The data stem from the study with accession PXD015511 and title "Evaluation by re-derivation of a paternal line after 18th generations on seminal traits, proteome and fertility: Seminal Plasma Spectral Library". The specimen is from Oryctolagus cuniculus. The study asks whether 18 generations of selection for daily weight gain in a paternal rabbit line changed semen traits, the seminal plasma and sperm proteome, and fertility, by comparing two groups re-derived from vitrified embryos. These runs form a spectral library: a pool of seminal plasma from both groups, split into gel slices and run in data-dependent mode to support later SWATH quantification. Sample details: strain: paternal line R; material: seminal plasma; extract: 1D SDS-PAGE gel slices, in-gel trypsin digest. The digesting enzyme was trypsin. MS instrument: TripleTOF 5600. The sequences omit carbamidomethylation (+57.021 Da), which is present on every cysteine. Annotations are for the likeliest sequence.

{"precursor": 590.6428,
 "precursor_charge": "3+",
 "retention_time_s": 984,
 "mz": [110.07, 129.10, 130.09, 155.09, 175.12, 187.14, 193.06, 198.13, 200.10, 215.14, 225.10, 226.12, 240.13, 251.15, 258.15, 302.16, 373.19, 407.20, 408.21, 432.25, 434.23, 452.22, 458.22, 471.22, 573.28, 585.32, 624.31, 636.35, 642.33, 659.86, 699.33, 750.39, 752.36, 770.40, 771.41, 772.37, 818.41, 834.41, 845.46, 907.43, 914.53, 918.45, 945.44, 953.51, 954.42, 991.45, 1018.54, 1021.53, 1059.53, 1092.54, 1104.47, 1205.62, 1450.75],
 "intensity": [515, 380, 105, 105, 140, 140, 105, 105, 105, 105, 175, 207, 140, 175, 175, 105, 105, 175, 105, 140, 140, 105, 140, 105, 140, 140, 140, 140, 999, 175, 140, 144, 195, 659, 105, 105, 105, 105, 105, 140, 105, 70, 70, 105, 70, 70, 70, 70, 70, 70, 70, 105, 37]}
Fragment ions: 175.12 = y1; 585.32 = y5; 642.33 = y6; 770.40 = y7; 1205.62 = y11; 659.86 = y12(2+); 452.22 = b4; 750.39 = b7; 434.23 = b4-H2O; 845.46 = b8-H2O; 110.07 = imm(H)
First choice: LNSHINALHQGPQANR
Reliability: probable
Formula: C74H120N28O23
Calculated monoisotopic mass: 1768.9081 Da
Intensity explained: 39%
Bonds covered: 7 of 15
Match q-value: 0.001
Protein match: Glucose-6-phosphate 1-dehydrogenase (G6PD, G1STZ4)
Residues: 153-168
Taxon: Oryctolagus cuniculus
Measured neutral mass: 1768.907 Da
Stretches of unproven order: L1-H4, N6-A7, L8-H9, P12-N15